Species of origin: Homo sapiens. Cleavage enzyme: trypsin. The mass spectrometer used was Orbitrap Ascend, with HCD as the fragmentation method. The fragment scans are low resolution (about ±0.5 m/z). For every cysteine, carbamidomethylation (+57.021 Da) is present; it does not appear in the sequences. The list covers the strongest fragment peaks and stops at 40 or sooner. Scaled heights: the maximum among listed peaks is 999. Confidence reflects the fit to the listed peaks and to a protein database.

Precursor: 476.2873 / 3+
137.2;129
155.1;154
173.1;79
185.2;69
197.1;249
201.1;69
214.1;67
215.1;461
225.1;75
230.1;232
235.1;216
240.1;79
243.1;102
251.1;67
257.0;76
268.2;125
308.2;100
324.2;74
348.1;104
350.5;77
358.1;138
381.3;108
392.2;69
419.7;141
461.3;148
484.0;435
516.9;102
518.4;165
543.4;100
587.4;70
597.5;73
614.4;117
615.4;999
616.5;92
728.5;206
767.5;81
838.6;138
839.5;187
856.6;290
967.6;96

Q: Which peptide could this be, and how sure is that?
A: ELVTQQLPHLLK(+8.01)
Assignment confidence: very high, 99%

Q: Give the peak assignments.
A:
ion	m/z
y1-H2O	137.2
y1	155.1
a2	215.1
b2-H2O	225.1
b2	243.1
y2	268.2
y5++	308.2
b3-H2O	324.2
b6++	350.5
y3	381.3
y4	518.4
y9++	543.4
y5-H2O	597.5
y5	615.4
y5 isotope	616.5
y6	728.5
y7-NH3	839.5
y7	856.6
y8-NH3	967.6

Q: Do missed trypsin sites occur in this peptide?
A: Zero.

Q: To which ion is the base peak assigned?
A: The ion observed at m/z 615.4 is y5. It represents the last 5 residues (PHLLK), charge 1+.